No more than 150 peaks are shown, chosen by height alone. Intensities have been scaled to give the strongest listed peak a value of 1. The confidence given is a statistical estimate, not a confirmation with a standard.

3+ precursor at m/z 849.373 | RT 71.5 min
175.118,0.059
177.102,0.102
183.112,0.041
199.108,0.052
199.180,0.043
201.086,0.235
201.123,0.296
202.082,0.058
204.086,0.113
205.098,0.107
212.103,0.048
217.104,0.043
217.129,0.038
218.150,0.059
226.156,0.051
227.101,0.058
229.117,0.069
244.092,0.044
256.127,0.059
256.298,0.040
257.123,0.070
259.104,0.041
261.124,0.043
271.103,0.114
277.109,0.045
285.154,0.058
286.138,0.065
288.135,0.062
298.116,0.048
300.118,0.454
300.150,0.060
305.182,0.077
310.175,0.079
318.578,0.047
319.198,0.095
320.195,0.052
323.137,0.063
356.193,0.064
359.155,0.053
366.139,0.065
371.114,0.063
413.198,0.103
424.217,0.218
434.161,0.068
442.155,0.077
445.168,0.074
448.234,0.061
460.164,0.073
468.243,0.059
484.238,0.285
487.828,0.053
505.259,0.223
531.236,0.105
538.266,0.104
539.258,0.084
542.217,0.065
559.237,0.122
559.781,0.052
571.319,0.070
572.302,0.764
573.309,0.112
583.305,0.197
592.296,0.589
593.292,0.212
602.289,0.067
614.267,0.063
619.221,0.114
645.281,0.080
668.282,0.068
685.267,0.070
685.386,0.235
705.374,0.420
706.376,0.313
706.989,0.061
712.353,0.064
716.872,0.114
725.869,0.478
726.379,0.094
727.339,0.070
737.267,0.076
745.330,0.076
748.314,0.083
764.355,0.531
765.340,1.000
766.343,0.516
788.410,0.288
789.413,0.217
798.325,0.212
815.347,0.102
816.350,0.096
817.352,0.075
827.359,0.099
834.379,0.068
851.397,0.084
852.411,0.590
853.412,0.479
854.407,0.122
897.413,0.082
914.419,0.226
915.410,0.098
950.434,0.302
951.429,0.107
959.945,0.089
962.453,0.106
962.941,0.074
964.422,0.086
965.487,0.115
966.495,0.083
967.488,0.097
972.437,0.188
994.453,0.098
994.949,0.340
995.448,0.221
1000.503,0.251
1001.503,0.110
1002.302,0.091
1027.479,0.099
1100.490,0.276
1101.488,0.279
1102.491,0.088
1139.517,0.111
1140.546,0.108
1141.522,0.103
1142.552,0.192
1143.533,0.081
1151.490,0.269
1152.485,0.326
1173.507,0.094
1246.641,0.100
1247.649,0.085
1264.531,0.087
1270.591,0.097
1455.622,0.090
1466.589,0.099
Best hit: AEGSDVANAVLDGADC[Propionamide]IMLSGETAK plus a calcium ion in place of two protons (+37.947 Da), site not determined (highly likely, 90%)
Organism: Homo sapiens; Neutral mass: 2545.097 Da
Peak annotations:
* 218.150 = y2
* 319.198 = y3
* 448.234 = y4
* 505.259 = y5
* 592.296 = y6
* 705.374 = y7
* 994.453 = y19^2
* 1101.488 = y21^2
* 1173.507 = y23^2
* 201.086 = b2
* 460.164 = b5
* 559.237 = b6
* 815.347 = b9
* 914.419 = b10
* 1142.552 = b12
* 1270.591 = b14
* 201.123 = y2-NH3
* 288.135 = y6-NH3^2
* 442.155 = b5-H2O
* 798.325 = b9-NH3
* 531.236 = a6
* 244.092 = internal-DGA
* 257.123 = internal-ANA
* 285.154 = internal-VAN
* 286.138 = internal-DVA
* 356.193 = internal-VANA
* 359.155 = internal-GSDV
* 706.376 = y7+i
* 816.350 = b9+i
* 817.352 = b9+2i

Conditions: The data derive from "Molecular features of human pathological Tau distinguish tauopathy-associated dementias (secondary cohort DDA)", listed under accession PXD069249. The sample was prepared from Homo sapiens. Sample details: material: brain tissue, Brodmann area 39; extract: sarkosyl-insoluble fraction; clinical group: progressive supranuclear palsy. Cleaved with trypsin. Instrument: Q Exactive HF, HCD.